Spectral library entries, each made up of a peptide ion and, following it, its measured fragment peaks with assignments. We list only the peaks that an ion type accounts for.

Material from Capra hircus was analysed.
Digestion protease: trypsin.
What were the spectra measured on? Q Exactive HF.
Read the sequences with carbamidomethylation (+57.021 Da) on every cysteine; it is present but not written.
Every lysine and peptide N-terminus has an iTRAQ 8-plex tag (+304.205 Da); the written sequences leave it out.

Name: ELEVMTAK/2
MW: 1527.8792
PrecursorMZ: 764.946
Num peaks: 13
243.1305 9 internal LE
305.2076 17 intact tag
434.2503 100 b1
451.3145 39 y1
522.3480 13 y2
547.3364 35 b2
623.3983 15 y3
648.3851 20 a3
676.3735 75 b3
747.4517 12 a4
754.4417 9 y4
775.4526 54 b4
906.4871 23 b5
P(correct): 99%

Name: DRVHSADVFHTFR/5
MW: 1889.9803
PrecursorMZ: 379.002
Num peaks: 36
110.0713 100 imm. H
112.0873 4 imm. R-NH3
131.0816 8 internal SA-CO
158.0927 3 y1-NH3
159.0766 5 internal SA
175.1188 15 y1
221.1292 7 internal TF-CO
239.1155 2 internal HT
249.1238 3 internal TF
271.4947 3 b4 3+
271.6467 8 y4-H2O 2+
274.1039 6 internal SAD
280.6510 6 y4 2+
285.1347 6 internal FH
288.6720 36 b2 2+
300.5053 3 b5 3+
305.1615 4 y2-NH3
322.1887 9 y2
338.2079 4 b3 2+
345.1812 4 y5-H2O 2+
354.1823 2 y5 2+
362.5239 8 b7 3+
398.2218 2 b4-NH3 2+
406.7361 15 b4 2+
420.2378 6 b1
423.2338 21 y3
450.2543 3 b5 2+
476.7661 2 b6-H2O 2+
534.2795 11 b7-H2O 2+
542.2846 5 y4-H2O
543.2832 29 b7 2+
559.3132 2 b2-NH3
560.2941 12 y4
658.3806 2 b3-NH3
689.3494 3 y5-H2O
707.3635 9 y5
P(correct): 99%

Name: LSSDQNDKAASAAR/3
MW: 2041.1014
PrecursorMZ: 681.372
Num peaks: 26
112.0870 12 imm. R-NH3
158.0921 16 y1-NH3
175.1193 91 y1
229.1295 11 y2-NH3
317.1936 15 y3
387.2037 17 y4-NH3
390.2969 21 a1
404.2255 27 y4
418.2911 100 b1
475.2655 50 y5
487.3188 15 b2-H2O
489.7982 46 y7 2+
505.3243 21 b2
546.2972 62 y6
547.3085 22 y8 2+
659.8546 14 y10-NH3 2+
668.3721 15 y10 2+
707.3831 32 b4
760.3968 9 y12-H2O 2+
769.4011 11 y12 2+
812.9124 16 y13 2+
835.4406 11 b5
978.5963 26 y7
1047.4875 12 b7-NH3
1064.5175 24 b7
1433.7037 38 y11-NH3
P(correct): 99%